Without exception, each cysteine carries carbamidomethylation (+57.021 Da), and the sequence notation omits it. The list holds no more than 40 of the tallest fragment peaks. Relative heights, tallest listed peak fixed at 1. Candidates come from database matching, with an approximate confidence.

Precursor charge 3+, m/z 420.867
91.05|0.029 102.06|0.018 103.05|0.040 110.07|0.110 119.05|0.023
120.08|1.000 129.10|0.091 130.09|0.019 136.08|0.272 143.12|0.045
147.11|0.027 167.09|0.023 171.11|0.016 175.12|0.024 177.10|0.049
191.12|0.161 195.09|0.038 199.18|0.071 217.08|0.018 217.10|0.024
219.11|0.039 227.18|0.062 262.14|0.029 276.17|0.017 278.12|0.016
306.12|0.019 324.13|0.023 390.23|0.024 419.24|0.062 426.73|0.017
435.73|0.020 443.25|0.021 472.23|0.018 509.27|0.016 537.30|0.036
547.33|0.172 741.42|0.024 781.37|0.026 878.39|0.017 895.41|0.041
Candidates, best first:
1. FAFNDEFKDK 99%
Chemical formula: C59H81N13O18
Intensity explained: 55%
Bonds covered: 7 of 9
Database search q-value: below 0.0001
Protein: inorganic diphosphatase (ppa1b, A0A8C4ELL5)
Organism: Dicentrarchus labrax
Neutral mass: 1259.579 Da
Residues the ladder does not order: F1-A2, D5-E6
Assigned peaks: 147.11 is y1 | 262.14 is y2 | 390.23 is y3 | 537.30 is y4 | 781.37 is y6 | 895.41 is y7 | 219.11 is b2 | 129.10 is y1-H2O | 130.09 is y1-NH3 | 878.39 is y7-NH3 | 191.12 is a2 | 276.17 is internal FK | 102.06 is imm(E) | 120.08 is imm(F)

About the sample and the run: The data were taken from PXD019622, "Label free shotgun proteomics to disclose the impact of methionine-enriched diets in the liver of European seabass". Source organism: Dicentrarchus labrax. Conditions of this sample: material: liver; time: 85 days of feeding. Enzyme: trypsin. MS/MS acquired on Q Exactive.